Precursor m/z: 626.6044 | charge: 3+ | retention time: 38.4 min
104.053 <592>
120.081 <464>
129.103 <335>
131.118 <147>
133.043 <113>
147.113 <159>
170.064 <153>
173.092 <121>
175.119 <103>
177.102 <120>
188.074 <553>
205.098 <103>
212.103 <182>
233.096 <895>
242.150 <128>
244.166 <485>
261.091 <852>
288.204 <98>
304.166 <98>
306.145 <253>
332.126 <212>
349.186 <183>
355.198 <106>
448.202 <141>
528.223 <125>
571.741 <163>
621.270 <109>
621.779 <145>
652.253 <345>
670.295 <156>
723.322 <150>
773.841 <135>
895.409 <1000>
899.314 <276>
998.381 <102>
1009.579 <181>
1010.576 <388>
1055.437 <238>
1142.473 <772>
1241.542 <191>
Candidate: MEATGFVSC(cam)PQC(cam)HEPK, probability 0.99
Theoretical neutral mass: 1876.7906 Da; Precursor mass error: +0.4 ppm; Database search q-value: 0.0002; Protein: Large ribosomal subunit protein bL32 (rpmF, Q18B38); Residues: 23-38
Labelled peaks: 895.409 y7, 233.096 a2, 261.091 b2, 1142.473 y9, 104.053 imm M, 244.166 y2, 120.081 imm F, 652.253 internal PQC(cam)HE, 129.103 y1-H2O, 306.145 internal TGF, 1055.437 y8, 332.126 b3, 1241.542 y10, 571.741 y9²⁺, 147.113 y1, 670.295 y5, 723.322 y12²⁺, 448.202 y7²⁺, 773.841 y13²⁺, 528.223 y8²⁺, 173.092 internal AT, 177.102 internal GF-CO, 133.043 imm C(cam), 621.270 y10²⁺, 355.198 y3-H2O, 205.098 internal GF, 304.166 internal GFV

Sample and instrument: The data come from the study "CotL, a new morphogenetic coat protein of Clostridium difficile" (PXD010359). Sampled organism(s): Clostridioides difficile 630. Experimental condition: strain: 630; material: spores; extract: total spore proteins, urea 8 M. Proteins were proteolysed with trypsin. Instrument: Q Exactive HF; fragmentation: HCD.